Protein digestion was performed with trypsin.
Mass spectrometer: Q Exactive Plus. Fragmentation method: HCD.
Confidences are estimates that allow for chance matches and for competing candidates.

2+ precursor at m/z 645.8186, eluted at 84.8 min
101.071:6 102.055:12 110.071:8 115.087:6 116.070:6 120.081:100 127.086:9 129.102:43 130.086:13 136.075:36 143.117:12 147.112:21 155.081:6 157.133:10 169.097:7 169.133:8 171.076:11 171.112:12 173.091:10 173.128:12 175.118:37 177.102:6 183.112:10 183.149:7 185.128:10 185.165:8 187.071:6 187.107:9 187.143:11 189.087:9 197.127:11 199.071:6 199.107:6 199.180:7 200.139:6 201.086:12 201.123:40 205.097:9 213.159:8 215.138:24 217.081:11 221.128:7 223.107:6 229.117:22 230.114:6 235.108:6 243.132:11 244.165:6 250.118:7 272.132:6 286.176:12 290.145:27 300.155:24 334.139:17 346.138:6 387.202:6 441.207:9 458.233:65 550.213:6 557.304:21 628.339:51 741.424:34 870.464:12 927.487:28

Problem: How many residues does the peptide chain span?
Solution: The peptide is 12 residues long.

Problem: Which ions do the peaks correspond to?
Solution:
y1	175.118
y2	290.145
y4	458.233
y5	557.304
y6	628.339
y7	741.424
y8	870.464
y9	927.487
b2	217.081
b5	550.213
y2-H2O	272.132
y4-NH3	441.207
b2-H2O	199.071
b3-H2O	346.138
a2	189.087
internal AV-CO	143.117
internal IA-CO	157.133
internal PA	169.097
internal VP-CO	169.133
internal AV	171.112
internal FG-CO	177.102
internal IA	185.128
internal GE	187.071
internal VP	197.127
internal FG	205.097
internal EI-CO	215.138
internal EI	243.132
internal GEI	300.155
internal FGE	334.139
E immonium	102.055
F immonium	120.081

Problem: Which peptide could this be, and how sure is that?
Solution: {"DTFGEIAVPADR": "99%"}

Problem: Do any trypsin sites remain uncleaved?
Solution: None.

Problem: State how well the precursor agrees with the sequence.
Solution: Referenced to the computed m/z of 645.8199, the error is -2.0 ppm.